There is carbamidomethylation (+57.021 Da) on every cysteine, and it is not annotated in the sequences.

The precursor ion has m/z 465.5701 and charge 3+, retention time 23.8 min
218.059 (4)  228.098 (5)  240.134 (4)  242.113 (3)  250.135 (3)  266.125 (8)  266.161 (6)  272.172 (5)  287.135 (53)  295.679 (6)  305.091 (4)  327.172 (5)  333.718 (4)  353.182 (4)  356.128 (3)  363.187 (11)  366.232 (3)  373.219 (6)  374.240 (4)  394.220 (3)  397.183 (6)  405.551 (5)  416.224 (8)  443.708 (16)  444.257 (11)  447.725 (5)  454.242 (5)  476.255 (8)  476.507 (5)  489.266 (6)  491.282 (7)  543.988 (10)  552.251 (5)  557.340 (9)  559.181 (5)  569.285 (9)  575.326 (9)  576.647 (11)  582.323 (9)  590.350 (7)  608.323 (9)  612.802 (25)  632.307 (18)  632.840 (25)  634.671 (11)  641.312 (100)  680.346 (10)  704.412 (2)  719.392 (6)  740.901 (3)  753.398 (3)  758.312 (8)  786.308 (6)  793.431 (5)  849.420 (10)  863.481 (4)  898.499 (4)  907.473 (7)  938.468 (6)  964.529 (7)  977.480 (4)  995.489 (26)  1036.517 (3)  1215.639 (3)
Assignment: IGSTENLKHQPGGG
Confidence in the match: very strong
Modifications: none; Chemical formula: C58H95N19O21; Backbone bonds with an ion: 9 of 13; Protein match: Microtubule-associated protein tau (MAPT, P10636); Residues: 577-590; Species: Homo sapiens; Termini: one end was not made by the enzyme
Assignments:
218.059 (4)[unassigned]  228.098 (5)[unassigned]  240.134 (4)[b3-H2O]  242.113 (3)[unassigned]  250.135 (3)[unassigned]  266.125 (8)[internal HQ]  266.161 (6)[internal KH]  272.172 (5)[unassigned]  287.135 (53)[y4]  295.679 (6)[unassigned]  305.091 (4)[unassigned]  327.172 (5)[unassigned]  333.718 (4)[unassigned]  353.182 (4)[unassigned]  356.128 (3)[unassigned]  363.187 (11)[unassigned]  366.232 (3)[unassigned]  373.219 (6)[unassigned]  374.240 (4)[unassigned]  394.220 (3)[internal KHQ]  397.183 (6)[unassigned]  405.551 (5)[unassigned]  416.224 (8)[unassigned]  443.708 (16)[unassigned]  444.257 (11)[unassigned]  447.725 (5)[unassigned]  454.242 (5)[y9++]  476.255 (8)[unassigned]  476.507 (5)[unassigned]  489.266 (6)[unassigned]  491.282 (7)[unassigned]  543.988 (10)[unassigned]  552.251 (5)[y6]  557.340 (9)[unassigned]  559.181 (5)[unassigned]  569.285 (9)[y11++]  575.326 (9)[unassigned]  576.647 (11)[unassigned]  582.323 (9)[unassigned]  590.350 (7)[unassigned]  608.323 (9)[unassigned]  612.802 (25)[y12++]  632.307 (18)[y13-H2O++]  632.840 (25)[unassigned]  634.671 (11)[unassigned]  641.312 (100)[y13++]  680.346 (10)[y7]  704.412 (2)[unassigned]  719.392 (6)[unassigned]  740.901 (3)[unassigned]  753.398 (3)[unassigned]  758.312 (8)[unassigned]  786.308 (6)[unassigned]  793.431 (5)[y8]  849.420 (10)[unassigned]  863.481 (4)[unassigned]  898.499 (4)[unassigned]  907.473 (7)[y9]  938.468 (6)[unassigned]  964.529 (7)[unassigned]  977.480 (4)[unassigned]  995.489 (26)[unassigned]  1036.517 (3)[y10]  1215.639 (3)[unassigned]

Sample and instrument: Species sampled: Homo sapiens. The sample: material: recombinant tau protein; treatment: GSK3β in vitro phosphorylation; tau isoform: 2N4R. Proteolytic enzyme: trypsin. MS2 spectra: HCD, acquired on Orbitrap Exploris 480.